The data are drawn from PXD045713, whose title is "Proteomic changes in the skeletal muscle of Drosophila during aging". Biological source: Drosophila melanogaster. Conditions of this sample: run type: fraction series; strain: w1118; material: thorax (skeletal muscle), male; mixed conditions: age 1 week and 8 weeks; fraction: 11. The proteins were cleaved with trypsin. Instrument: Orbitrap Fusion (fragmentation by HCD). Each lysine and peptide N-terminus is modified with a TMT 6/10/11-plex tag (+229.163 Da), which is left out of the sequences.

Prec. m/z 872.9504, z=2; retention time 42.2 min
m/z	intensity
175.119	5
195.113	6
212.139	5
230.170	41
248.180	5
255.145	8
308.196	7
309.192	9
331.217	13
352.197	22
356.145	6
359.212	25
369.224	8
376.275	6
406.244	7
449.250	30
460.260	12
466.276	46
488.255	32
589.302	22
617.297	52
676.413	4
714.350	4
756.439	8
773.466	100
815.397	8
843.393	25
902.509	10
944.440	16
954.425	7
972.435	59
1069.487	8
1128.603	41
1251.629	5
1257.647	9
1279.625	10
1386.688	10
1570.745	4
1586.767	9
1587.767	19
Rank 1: EEEPEEPPLPPPR (99%)
Intensity explained: 91%; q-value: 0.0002; Order not fixed by the main ion series: P8-L9
Peak identities:
175.119	5	y1
195.113	6	int(PP)
212.139	5	?
230.170	41	intact tag
248.180	5	?
255.145	8	y2-NH3
308.196	7	int(PPL)
309.192	9	?
331.217	13	a1
352.197	22	y3-NH3
356.145	6	int(EEP)
359.212	25	b1
369.224	8	y3
376.275	6	?
406.244	7	?
449.250	30	y4-NH3
460.260	12	a2
466.276	46	y4
488.255	32	b2
589.302	22	a3
617.297	52	b3
676.413	4	y6
714.350	4	b4
756.439	8	y7-NH3
773.466	100	y7
815.397	8	a5
843.393	25	b5
902.509	10	y8
944.440	16	a6
954.425	7	b6-H2O
972.435	59	b6
1069.487	8	b7
1128.603	41	y10
1251.629	5	a9
1257.647	9	y11
1279.625	10	b9
1386.688	10	y12
1570.745	4	?
1586.767	9	?
1587.767	19	?